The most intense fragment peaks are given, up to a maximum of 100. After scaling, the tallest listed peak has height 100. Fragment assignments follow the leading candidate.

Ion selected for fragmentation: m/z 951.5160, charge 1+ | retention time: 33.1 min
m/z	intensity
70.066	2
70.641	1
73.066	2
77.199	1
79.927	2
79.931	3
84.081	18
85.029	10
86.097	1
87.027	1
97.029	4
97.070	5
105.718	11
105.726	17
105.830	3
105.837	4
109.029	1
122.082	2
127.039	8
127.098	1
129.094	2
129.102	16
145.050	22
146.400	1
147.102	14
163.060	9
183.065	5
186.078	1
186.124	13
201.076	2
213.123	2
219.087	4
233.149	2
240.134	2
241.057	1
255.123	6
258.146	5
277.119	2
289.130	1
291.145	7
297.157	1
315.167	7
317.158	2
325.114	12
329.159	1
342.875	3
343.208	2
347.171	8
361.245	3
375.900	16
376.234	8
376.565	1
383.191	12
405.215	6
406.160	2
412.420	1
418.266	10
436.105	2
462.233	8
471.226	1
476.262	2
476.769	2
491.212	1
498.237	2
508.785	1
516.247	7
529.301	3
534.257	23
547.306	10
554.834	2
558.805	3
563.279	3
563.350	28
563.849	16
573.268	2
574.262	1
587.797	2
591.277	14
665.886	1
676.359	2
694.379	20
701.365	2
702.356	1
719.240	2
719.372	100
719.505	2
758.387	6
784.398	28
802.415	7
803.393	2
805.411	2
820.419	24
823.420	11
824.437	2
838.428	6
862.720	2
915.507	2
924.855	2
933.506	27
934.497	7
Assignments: 233.149 = y2+, 361.245 = y3+, 418.266 = y4+, 547.306 = y5+, 694.379 = y6+, 823.420 = y7+, 258.146 = b2+, 405.215 = b3+, 534.257 = b4+, 591.277 = b5+, 719.372 = b6+, 820.419 = b7+, 529.301 = y5-H2O+, 676.359 = y6-H2O+, 805.411 = y7-H2O+, 516.247 = b4-H2O+, 573.268 = b5-H2O+, 701.365 = b6-H2O+, 802.415 = b7-H2O+, 803.393 = b7-NH3+, 563.279 = a5+, 933.506 = parent-H2O+, 934.497 = parent-NH3+, 186.124 = int GK, 277.119 = int EF, 297.157 = int EGK-H2O, 315.167 = int EGK, 406.160 = int EFE, 462.233 = int FEGK, 84.081 = immonium K-NH3, 86.097 = immonium L/I
ID: KEFEGKTL, probability 99%
PTMs: none; Formula: C43H70N10O14; Explained intensity: 49%; Bond coverage: 7 of 7; Stretches of unproven order: none

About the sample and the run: Derived from Homo sapiens. The sample: strain: HMy2.C1R transfected with HLA-B*40:02; material: B lymphoblastoid cells; extract: HLA class I-bound peptides (W6/32 immunoaffinity, acid elution). There was no protease digestion in this experiment. The instrument was Q Exactive, and the fragmentation method was HCD.